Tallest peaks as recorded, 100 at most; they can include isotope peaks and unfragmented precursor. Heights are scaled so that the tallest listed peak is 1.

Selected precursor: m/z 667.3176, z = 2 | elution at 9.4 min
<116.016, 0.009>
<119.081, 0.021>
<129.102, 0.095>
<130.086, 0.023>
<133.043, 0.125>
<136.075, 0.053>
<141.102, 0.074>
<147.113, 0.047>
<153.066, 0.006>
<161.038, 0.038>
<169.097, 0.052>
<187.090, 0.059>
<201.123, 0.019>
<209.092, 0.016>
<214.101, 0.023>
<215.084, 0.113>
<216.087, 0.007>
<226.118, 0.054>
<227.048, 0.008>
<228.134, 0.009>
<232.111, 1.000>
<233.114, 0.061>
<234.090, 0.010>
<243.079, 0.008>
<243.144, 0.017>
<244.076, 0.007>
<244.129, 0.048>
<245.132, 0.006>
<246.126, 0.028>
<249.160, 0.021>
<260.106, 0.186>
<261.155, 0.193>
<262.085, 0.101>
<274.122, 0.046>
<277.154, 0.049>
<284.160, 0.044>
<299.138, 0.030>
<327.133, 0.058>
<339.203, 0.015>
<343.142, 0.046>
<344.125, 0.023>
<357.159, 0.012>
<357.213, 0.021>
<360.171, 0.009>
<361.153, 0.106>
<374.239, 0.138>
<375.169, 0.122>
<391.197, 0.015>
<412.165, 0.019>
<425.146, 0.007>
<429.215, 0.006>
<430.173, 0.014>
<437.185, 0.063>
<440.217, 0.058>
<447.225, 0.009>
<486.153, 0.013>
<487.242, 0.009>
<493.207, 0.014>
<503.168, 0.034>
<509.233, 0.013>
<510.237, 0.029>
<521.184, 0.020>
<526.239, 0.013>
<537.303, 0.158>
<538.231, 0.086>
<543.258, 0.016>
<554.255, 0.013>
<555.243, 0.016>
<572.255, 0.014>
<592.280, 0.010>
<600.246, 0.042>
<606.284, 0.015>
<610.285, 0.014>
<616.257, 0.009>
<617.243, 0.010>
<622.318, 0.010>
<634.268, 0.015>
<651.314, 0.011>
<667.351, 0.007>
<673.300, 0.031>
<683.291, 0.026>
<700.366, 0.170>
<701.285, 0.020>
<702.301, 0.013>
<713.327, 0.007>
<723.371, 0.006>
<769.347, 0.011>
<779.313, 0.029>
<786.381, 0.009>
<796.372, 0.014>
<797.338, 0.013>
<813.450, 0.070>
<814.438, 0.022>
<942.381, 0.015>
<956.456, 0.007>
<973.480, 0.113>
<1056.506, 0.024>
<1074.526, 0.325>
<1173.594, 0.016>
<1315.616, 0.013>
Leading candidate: C(cam)VTC(cam)IYYLNK 99%
Formula: C59H92N14O17S2; Theoretical neutral mass: 1332.6206 Da; Backbone bonds with an ion: 9 of 9; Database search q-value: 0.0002
Peak assignments:
m/z 129.102: y1-H2O
m/z 130.086: y1-NH3
m/z 133.043: a1
m/z 136.075: immonium Y
m/z 147.113: y1
m/z 201.123: int VT
m/z 228.134: int LN
m/z 232.111: a2
m/z 233.114: a2 iso1
m/z 234.090: int TC(cam)-CO
m/z 243.144: y2-H2O
m/z 244.076: int TC(cam)-H2O
m/z 244.129: y2-NH3
m/z 245.132: y2-NH3 iso1
m/z 246.126: int C(cam)I-CO
m/z 249.160: int IY-CO
m/z 260.106: b2
m/z 261.155: y2
m/z 262.085: int TC(cam)
m/z 274.122: int C(cam)I
m/z 277.154: int IY
m/z 299.138: int YY-CO
m/z 327.133: int YY
m/z 343.142: b3-H2O
m/z 357.159: int TC(cam)I-H2O
m/z 357.213: y3-NH3
m/z 361.153: b3
m/z 374.239: y3
m/z 375.169: int TC(cam)I
m/z 391.197: int YLN
m/z 437.185: int C(cam)IY
m/z 440.217: int IYY
m/z 487.242: y7^2+
m/z 503.168: b4-H2O
m/z 521.184: b4
m/z 537.303: y4
m/z 538.231: int TC(cam)IY
m/z 600.246: int C(cam)IYY
m/z 616.257: b5-H2O
m/z 634.268: b5
m/z 700.366: y5
m/z 779.313: b6-H2O
m/z 797.338: b6
m/z 813.450: y6
m/z 942.381: b7-H2O
m/z 956.456: y7-NH3
m/z 973.480: y7
m/z 1074.526: y8
m/z 1173.594: y9

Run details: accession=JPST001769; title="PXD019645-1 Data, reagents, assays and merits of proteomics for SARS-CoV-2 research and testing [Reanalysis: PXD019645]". Digestion protease: trypsin. The instrument was Orbitrap Fusion Lumos.